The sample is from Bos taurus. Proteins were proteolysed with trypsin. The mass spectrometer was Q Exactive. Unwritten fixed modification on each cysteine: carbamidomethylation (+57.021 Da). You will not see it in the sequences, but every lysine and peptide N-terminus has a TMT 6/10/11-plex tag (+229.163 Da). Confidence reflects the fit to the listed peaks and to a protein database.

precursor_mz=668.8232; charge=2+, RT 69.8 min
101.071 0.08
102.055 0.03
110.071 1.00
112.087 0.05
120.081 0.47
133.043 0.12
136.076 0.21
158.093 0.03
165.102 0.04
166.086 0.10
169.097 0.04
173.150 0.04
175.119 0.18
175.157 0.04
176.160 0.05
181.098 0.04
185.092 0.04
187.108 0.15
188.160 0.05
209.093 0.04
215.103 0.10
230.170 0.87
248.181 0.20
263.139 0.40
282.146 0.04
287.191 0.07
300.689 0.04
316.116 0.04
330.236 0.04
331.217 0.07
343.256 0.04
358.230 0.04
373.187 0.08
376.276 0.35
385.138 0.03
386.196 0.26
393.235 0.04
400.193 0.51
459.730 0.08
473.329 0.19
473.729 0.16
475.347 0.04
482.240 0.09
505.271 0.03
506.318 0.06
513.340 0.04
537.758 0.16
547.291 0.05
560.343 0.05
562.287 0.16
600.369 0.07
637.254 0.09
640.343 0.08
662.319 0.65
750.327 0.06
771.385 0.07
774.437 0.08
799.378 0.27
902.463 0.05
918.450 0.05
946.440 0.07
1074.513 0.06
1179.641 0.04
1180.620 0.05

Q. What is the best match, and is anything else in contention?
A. TSEDHFQPF (99%)

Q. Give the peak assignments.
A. 101.071 is imm Q, 102.055 is imm E, 110.071 is imm H, 120.081 is imm F, 166.086 is y1, 230.170 is tag ion, 263.139 is y2, 331.217 is b1, 373.187 is y3-18, 400.193 is b5(2+), 473.729 is b6(2+), 537.758 is b7(2+), 547.291 is b3, 662.319 is b4, 771.385 is a5, 799.378 is b5, 918.450 is a6, 946.440 is b6, 1074.513 is b7